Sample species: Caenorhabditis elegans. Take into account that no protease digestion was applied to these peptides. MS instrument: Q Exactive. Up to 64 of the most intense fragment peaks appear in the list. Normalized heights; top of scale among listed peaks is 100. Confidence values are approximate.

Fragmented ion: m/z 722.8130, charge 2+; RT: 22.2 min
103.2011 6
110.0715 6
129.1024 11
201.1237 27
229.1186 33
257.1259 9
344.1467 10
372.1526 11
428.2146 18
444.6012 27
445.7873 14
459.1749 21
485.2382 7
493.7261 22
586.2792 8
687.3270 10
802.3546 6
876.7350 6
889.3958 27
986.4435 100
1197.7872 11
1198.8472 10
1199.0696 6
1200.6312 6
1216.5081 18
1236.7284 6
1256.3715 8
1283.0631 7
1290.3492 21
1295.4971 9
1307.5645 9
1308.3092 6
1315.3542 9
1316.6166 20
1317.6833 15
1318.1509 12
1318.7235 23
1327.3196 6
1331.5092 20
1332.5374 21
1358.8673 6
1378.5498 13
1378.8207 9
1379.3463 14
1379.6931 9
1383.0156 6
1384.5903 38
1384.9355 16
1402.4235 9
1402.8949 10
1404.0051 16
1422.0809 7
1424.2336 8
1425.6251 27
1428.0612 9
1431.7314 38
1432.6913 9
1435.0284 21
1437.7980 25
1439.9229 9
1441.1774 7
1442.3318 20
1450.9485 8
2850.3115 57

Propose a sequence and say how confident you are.
IDDDPSDTTIDHT
Confidence: 99%
Alternatives: none

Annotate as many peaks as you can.
- 110.0715: imm(H)
- 201.1237: a2
- 229.1186: b2
- 257.1259: y2
- 344.1467: b3
- 372.1526: y3
- 459.1749: b4
- 485.2382: y4
- 493.7261: y9^2
- 586.2792: y5
- 687.3270: y6
- 802.3546: y7
- 889.3958: y8
- 986.4435: y9
- 1216.5081: y11
- 1307.5645: b12-H2O
- 1331.5092: y12